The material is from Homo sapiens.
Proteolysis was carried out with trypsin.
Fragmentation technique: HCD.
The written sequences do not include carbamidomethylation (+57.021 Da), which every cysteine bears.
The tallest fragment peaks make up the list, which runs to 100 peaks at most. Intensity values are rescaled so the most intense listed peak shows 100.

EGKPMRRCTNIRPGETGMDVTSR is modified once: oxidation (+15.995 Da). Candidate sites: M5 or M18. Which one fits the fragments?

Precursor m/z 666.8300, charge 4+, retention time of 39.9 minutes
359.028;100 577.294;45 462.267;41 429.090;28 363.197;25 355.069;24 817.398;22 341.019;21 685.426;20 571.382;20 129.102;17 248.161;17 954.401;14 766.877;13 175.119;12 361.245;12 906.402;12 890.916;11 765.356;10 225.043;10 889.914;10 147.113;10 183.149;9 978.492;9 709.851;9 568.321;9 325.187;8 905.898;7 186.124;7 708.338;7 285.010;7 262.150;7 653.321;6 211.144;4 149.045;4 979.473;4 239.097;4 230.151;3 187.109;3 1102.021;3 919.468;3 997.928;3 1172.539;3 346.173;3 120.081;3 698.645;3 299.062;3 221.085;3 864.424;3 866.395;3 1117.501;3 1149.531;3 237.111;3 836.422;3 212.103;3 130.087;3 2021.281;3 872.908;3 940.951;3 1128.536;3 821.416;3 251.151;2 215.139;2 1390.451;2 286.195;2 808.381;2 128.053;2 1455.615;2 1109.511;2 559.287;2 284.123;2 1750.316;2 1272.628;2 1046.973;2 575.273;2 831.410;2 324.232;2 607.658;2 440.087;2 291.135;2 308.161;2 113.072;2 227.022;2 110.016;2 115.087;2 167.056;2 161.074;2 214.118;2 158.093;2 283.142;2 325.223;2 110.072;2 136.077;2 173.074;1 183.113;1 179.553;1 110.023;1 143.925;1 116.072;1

On the basis of y7+ at 765.356, y14++ at 766.877 and y15++ at 817.398, the site that fits is M5, not M18. EGKPM[Oxidation]RRCTNIRPGETGMDVTSR, with M5 as the site.

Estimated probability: 0.90
Fragment matches: y1-NH3+ at 158.093, y1+ at 175.119, y2+ at 262.150, int. PGE at 284.123, y3-NH3+ at 346.173, y3+ at 363.197, y4+ at 462.267, y5-H2O+ at 559.287, y11++ at 575.273, y5+ at 577.294, y12++ at 653.321, y6+ at 708.338, y13++ at 709.851, y7+ at 765.356, y14++ at 766.877, y15-H2O++ at 808.381, y15++ at 817.398, y8+ at 866.395, b19++ at 1102.021, y11+ at 1149.531